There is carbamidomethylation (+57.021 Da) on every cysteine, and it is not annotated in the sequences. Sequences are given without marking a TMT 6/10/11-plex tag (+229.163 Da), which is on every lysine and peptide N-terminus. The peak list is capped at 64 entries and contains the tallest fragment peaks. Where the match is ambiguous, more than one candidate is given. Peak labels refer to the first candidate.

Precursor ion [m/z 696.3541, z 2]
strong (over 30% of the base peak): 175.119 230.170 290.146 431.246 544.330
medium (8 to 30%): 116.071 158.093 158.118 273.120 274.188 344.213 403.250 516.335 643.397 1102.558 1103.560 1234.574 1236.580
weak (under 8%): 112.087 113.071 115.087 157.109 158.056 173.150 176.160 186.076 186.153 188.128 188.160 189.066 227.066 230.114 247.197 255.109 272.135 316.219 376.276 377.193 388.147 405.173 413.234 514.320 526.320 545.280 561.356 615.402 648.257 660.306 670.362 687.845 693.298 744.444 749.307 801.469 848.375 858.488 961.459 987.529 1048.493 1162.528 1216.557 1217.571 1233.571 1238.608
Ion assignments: 112.087 [imm. R-NH3], 157.109 [y1-H2O], 158.093 [y1-NH3], 175.119 [y1], 230.170 [tag ion], 272.135 [y2-H2O], 273.120 [y2-NH3], 290.146 [y2], 316.219 [a1], 344.213 [b1], 388.147 [y3-NH3], 403.250 [a2], 405.173 [y3], 413.234 [b2-H2O], 431.246 [b2], 516.335 [a3], 526.320 [b3-H2O], 544.330 [b3], 615.402 [a4], 643.397 [b4], 648.257 [y6], 687.845 [prec-NH3²⁺], 744.444 [b5], 749.307 [y7], 801.469 [b6], 848.375 [y8], 858.488 [b7], 961.459 [y9], 987.529 [b8], 1048.493 [y10], 1102.558 [b9], 1103.560 [b9 M+1]
ID: NSLVTGGEDDR [confident]
Molecular formula: C53[13C]4H95N16[15N]O23 | Precursor mass error: +3.2 ppm | Matched intensity: 75% | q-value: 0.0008 | Protein's organism: Mus musculus | Residues the ladder does not order: none

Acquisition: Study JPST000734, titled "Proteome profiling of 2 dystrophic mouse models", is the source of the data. Taxon: Mus musculus. Sample conditions: strain: C57BL/6 background; material: tibialis anterior muscle; health: mixed: healthy and Duchenne muscular dystrophy models; multiplexed genotypes: wild type, mdx, mdx52 (3 mice each); fraction: IEF fraction 18. Digested with trypsin. Spectra were acquired by HCD fragmentation; the instrument was Q Exactive.